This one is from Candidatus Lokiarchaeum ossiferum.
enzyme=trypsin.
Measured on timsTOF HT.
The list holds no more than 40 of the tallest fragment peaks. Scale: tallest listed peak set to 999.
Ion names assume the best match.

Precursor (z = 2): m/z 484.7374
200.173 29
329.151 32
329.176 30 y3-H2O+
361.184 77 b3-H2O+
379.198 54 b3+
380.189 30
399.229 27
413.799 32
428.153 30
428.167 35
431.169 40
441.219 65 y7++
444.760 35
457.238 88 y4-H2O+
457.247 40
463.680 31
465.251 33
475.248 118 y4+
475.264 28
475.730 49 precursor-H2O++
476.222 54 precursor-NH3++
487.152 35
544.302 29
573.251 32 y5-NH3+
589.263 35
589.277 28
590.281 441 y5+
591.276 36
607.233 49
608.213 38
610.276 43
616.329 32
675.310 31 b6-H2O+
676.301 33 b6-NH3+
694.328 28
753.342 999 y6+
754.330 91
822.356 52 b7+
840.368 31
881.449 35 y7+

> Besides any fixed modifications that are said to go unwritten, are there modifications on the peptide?
No.

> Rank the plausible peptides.
SKYDQAEK, probability 0.99

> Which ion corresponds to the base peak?
You are looking at y6+ at m/z 753.342, which corresponds to the last 6 residues (YDQAEK), charge 1+.

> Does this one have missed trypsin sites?
Cleavage was missed after K2, for a total of 1.